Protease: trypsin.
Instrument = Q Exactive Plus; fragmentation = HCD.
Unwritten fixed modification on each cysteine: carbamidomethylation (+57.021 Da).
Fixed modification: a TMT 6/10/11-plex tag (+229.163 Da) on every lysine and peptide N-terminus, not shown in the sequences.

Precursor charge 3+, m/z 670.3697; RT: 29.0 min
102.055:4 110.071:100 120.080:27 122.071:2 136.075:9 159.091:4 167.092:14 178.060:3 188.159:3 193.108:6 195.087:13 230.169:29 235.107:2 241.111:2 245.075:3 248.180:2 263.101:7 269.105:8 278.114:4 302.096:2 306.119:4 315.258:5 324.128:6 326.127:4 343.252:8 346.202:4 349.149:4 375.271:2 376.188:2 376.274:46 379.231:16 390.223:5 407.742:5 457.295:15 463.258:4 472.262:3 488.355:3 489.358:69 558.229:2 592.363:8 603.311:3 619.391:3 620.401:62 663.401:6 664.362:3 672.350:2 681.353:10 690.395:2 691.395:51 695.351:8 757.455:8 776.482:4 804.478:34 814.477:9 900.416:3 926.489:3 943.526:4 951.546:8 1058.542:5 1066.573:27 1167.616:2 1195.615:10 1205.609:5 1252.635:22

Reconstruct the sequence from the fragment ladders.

The neutral mass calculated from the precursor m/z 670.3697 and charge 3+ is 2008.087 Da.

The y ions, taken from the C-terminus, build up from water plus a proton (19.018):
y1 376.274: +357.256 = K(+229.16)
y2 489.358: +113.084 = L/I
y3 620.401: +131.043 = M
y4 757.455: +137.054 = H
y5 814.477: +57.022 = G
y6 943.526: +129.049 = E
y7 1058.542: +115.016 = D
y8 1205.609: +147.067 = F
Mass difference, last y ion to MH+: 803.49 = a stretch that the mass alone does not identify

Reading the b ions from the N-terminus, with a proton (1.007) as the start:
b1 343.252: +342.245 = L/I with the terminal +229.16
b2 457.295: +114.043 = N
b4 691.395: +234.100 = a gap, perhaps A + Y, or F + S, or H + P
b5 804.478: +113.083 = L/I
b6 951.546: +147.068 = F
b7 1066.573: +115.027 = D
b8 1195.615: +129.042 = E
b9 1252.635: +57.020 = G

Putting the steps together: LN[gap 234.100]LFDEGHMLK. This is not a full sequence. Each L may be isoleucine.

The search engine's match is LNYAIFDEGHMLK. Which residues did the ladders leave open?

YA accounts for the 234.100 gap (calc. 234.100).
Peptide mass: 2008.086 Da (calculated).

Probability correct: 0.99
Annotation: 110.071 [immonium H], 489.358 [y2], 620.401 [y3], 691.395 [b4], 376.274 [y1], 804.478 [b5], 230.169 [intact tag], 1066.573 [b7], 120.080 [immonium F], 1252.635 [b9], 379.231 [y4++], 457.295 [b2], 167.092 [GH-CO internal], 195.087 [GH internal], 1195.615 [b8], 814.477 [y5], 136.075 [immonium Y], 951.546 [b6], 757.455 [y4], 695.351 [b10++], 343.252 [b1], 592.363 [a3], 269.105 [HM internal], 263.101 [FD internal], 324.128 [EGH internal], 663.401 [a4], 1058.542 [y7], 1205.609 [y8], 315.258 [a1], 407.742 [y5++], 463.258 [y6-H2O++], 326.127 [GHM internal], 776.482 [a5], 306.119 [EGH-H2O internal], 102.055 [immonium E], 943.526 [y6], 349.149 [NYA internal], 278.114 [NY internal], 926.489 [y6-NH3], 603.311 [y8++], 245.075 [DE internal], 472.262 [y6++], 664.362 [prec-H2O+++], 241.111 [HM-CO internal], 376.188 [IFD internal], 235.107 [YA internal], 302.096 [DEG internal], 1167.616 [a8]